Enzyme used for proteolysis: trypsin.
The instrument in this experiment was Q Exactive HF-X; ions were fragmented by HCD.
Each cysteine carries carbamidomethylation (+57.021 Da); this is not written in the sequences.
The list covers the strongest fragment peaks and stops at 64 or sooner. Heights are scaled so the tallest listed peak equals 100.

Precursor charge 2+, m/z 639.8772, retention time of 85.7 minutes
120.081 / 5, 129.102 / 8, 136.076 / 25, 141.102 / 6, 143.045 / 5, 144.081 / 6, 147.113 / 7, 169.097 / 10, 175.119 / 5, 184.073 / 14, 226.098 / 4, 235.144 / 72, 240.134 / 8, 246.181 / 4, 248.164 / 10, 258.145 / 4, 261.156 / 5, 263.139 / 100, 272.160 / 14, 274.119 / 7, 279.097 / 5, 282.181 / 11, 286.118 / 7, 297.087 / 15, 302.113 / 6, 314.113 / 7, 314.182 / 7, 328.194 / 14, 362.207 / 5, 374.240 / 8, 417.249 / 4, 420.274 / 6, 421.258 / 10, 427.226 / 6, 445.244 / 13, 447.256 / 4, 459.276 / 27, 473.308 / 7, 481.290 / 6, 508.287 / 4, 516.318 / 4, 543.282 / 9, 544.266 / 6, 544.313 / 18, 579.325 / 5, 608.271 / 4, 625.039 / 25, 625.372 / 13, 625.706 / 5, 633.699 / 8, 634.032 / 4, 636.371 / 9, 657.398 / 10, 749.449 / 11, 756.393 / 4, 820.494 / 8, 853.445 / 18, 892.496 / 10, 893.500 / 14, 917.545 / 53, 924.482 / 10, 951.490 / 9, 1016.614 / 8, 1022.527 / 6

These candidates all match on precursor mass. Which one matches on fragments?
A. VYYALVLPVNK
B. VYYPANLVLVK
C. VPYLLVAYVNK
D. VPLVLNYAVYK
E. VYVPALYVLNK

E, which is VYVPALYVLNK.

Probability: 99%
Peak annotations:
129.10 → y1-H2O
136.08 → Imm-Y
141.10 → internal-PA-CO
147.11 → y1
169.10 → internal-PA
235.14 → a2
261.16 → y2
263.14 → b2
282.18 → internal-PAL
362.21 → b3
374.24 → y3
445.24 → internal-PALY
459.28 → y8++
473.31 → y4
544.31 → internal-PALYV
625.37 → b6-H2O
636.37 → y5
657.40 → internal-PALYVL
749.45 → y6
820.49 → y7
917.55 → y8
1016.61 → y9